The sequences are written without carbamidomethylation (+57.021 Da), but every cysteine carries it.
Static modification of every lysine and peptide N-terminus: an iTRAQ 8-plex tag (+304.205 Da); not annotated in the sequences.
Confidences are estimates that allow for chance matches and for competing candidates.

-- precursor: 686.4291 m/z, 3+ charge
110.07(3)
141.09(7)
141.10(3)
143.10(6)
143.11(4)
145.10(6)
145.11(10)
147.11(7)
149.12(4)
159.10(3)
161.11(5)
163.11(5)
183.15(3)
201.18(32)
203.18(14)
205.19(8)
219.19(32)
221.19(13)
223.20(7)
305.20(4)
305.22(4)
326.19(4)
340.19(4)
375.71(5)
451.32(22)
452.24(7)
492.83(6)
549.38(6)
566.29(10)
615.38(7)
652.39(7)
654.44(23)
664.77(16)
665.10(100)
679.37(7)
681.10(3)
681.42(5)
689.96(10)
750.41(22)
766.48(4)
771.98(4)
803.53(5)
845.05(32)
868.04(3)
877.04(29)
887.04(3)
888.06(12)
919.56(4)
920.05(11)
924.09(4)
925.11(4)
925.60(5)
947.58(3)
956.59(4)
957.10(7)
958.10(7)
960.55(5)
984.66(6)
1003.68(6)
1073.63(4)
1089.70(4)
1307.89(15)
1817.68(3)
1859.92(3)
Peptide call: M(ox)NLAPLLTKK (very high, 99%)
Formula: C72[13C]21H165N22[15N]3O23S
Backbone bonds with an ion: 7 of 9
Neutral mass: 2056.265 Da
Order taken from the database: P5-L6, T8-K9
Peak annotations: cleaved tag (305.22); y1 (451.32); b1 (452.24); y3(2+) (492.83); y4(2+) (549.38); b2 (566.29); b3-CH4SO (615.38); y6(2+) (654.44); precursor-CH4SO(3+) (665.10); b3 (679.37); y7(2+) (689.96); b4 (750.41); y9(2+) (803.53); b6 (960.55); y3 (984.66); b7 (1073.63); y6 (1307.89)

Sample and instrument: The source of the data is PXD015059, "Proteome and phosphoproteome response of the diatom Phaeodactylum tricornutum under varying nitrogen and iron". Organism: Phaeodactylum tricornutum. The diatom Phaeodactylum tricornutum was grown under varying iron levels over a diel cycle, or under short-term nitrogen changes with different nitrogen sources. The proteome and phosphoproteome were profiled with iTRAQ labelling to find phosphorylation changes tied to nutrient status. The sample: material: cells; fraction: fraction 2. The instrument used was LTQ Orbitrap Velos.